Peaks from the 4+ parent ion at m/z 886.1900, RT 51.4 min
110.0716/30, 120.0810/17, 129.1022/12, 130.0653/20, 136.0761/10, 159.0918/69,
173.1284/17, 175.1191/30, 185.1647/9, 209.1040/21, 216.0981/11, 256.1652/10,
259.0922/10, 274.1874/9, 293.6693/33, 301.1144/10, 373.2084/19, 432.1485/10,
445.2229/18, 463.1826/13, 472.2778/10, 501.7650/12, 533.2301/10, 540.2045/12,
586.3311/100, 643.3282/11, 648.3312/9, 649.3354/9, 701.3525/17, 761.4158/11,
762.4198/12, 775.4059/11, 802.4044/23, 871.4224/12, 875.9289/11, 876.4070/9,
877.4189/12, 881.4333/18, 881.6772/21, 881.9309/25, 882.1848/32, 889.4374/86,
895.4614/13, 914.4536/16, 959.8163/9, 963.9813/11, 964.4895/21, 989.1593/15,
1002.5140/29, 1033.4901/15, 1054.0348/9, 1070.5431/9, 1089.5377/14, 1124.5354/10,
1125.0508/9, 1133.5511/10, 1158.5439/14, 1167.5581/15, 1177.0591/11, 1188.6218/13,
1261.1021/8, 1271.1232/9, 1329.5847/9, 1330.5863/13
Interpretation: [Acetyl]-SSTFLSHSISNQANVHQSVISSWLSTDPAKDR
Assignment confidence: 90%
Mods: acetylation on the N-terminus
Molecular formula: C152H237N45O53
Calculated mass: 3540.7233 Da
Precursor mass error: +2.1 ppm
Matched intensity: 56%
Cleavages seen: 10 of 31
Protein match: Nucleoporin Nup43 (NUP43, Q8NFH3)
Residues: 308-339
Measured neutral mass: 3540.731 Da
Matched peaks:
- 175.12: y1
- 586.33: y5
- 293.67: y5++
- 701.35: y6
- 802.40: y7
- 889.44: y8
- 445.22: y8++
- 1002.51: y9
- 501.77: y9++
- 895.46: y16++
- 963.98: y17++
- 1070.54: y19++
- 959.82: y26+++
- 871.42: y8-H2O
- 1125.05: b21-H2O++
- 881.68: prec-H2O++++
- 881.93: prec-NH3++++
- 216.10: internal-QS
- 110.07: immonium H
- 120.08: immonium F
- 159.09: immonium W
- 882.18: prec-NH3++++ 13C
- 964.49: y17++ 13C

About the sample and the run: The sample comes from Homo sapiens. Proteins were cut into peptides with trypsin. Fragmented by HCD.